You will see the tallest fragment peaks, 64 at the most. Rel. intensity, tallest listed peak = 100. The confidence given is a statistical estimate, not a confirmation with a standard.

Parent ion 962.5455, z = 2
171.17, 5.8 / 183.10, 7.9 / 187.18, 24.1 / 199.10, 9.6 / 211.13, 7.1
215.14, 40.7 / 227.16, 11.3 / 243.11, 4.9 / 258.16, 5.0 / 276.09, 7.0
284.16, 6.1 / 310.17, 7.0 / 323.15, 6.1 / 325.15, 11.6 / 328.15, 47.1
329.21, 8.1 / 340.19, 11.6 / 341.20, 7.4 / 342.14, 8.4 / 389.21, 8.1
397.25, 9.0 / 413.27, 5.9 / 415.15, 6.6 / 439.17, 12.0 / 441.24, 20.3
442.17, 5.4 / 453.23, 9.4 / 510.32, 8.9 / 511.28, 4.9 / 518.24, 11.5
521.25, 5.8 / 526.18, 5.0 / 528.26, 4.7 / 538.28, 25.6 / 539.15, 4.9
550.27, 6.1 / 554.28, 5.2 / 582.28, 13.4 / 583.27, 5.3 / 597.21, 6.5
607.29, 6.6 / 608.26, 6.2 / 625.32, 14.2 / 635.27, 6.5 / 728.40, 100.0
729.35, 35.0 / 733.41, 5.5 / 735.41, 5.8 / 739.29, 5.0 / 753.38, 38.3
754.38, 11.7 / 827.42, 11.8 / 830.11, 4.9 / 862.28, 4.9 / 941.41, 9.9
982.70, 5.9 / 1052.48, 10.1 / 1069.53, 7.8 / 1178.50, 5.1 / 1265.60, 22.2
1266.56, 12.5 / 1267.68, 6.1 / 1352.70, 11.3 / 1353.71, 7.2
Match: TIILMSPVQNVPIELEK
Conf.: almost certain
Mods: none; Theoretical neutral mass: 1923.0751 Da; Backbone bonds with an ion: 11 of 16
Ions assigned:
- 187.18: a2
- 215.14: b2
- 258.16: y2-H2O
- 276.09: y2
- 310.17: b3-H2O
- 328.15: b3
- 389.21: y3
- 413.27: a4
- 441.24: b4
- 442.17: b4 isotope
- 518.24: y4
- 554.28: b5-H2O
- 728.40: y6
- 729.35: y6 isotope
- 827.42: y7
- 941.41: y8
- 1052.48: y9-NH3
- 1265.60: y11
- 1266.56: y11 isotope
- 1352.70: y12
- 1353.71: y12 isotope

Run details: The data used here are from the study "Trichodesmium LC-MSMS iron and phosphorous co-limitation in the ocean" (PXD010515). The sample derives from Trichodesmium erythraeum IMS101. Proteolysis: trypsin. Data were collected on Orbitrap Fusion. Fragment tolerance: 0.5 m/z.